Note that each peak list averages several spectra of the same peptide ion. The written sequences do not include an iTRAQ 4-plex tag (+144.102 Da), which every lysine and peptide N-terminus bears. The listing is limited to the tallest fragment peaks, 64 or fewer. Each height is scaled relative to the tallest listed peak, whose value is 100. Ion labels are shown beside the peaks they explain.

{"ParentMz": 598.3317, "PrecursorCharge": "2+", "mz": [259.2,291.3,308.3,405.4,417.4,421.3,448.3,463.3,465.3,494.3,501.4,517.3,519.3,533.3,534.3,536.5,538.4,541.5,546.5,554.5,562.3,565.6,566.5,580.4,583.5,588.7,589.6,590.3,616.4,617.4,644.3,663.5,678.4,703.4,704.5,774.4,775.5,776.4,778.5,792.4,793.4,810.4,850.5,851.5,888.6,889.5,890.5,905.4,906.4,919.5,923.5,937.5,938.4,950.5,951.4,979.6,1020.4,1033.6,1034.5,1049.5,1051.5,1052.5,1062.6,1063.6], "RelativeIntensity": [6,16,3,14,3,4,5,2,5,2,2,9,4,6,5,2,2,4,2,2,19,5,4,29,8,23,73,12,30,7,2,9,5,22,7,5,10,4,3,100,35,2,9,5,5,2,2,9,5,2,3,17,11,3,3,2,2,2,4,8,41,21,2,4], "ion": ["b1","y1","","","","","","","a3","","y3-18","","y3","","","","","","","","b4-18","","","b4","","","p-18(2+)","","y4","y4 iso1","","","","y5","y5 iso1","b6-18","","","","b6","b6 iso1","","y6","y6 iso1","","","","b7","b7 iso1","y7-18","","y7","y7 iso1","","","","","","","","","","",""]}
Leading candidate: NSFSPDLK (prob. 99%)
Backbone bonds with an ion: 7 of 7
Stretches of unproven order: none

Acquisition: Sample: Arabidopsis thaliana. The fragments were produced by CID. Fragment m/z values are accurate only to about 0.5.